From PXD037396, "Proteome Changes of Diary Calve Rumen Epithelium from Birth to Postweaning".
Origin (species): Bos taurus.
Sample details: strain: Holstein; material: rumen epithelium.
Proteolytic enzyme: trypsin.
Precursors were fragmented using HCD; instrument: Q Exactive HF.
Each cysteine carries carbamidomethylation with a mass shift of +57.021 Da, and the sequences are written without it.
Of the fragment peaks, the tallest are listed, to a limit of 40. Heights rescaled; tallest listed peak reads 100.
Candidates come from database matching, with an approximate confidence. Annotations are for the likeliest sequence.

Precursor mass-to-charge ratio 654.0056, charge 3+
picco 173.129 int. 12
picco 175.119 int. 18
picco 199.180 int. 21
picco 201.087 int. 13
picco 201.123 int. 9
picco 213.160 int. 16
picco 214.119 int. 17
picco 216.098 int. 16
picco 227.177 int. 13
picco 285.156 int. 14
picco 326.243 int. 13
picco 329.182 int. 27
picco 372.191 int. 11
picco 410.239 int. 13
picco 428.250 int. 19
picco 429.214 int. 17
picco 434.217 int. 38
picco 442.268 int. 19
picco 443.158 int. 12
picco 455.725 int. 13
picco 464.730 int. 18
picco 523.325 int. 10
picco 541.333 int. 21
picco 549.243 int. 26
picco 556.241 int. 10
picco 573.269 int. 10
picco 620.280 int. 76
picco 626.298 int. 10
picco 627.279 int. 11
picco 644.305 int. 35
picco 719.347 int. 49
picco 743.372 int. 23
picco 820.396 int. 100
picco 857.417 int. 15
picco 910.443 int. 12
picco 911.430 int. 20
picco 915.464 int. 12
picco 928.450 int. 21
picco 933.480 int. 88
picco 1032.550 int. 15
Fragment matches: 173.129 = int TV-CO | 175.119 = y1 | 201.087 = int AE | 201.123 = int TV | 213.160 = int VL | 214.119 = int VN | 285.156 = int AVN | 434.217 = y3 | 443.158 = b4-NH3 | 549.243 = y4 | 556.241 = b5-NH3 | 573.269 = b5 | 620.280 = y5 | 626.298 = b6-H2O | 627.279 = b6-NH3 | 644.305 = b6 | 719.347 = y6 | 743.372 = b7 | 820.396 = y7 | 857.417 = b8 | 910.443 = b9-H2O | 911.430 = b9-NH3 | 915.464 = y8-H2O | 928.450 = b9 | 933.480 = y8 | 1032.550 = y9
Best hit: QMAEIAVNAVLTVADMQR (99%)
Chemical formula: C82H142N24O27S2
Calculated mass: 1958.9918 Da
Mass error: +1.6 ppm
Bond coverage: 12 of 17
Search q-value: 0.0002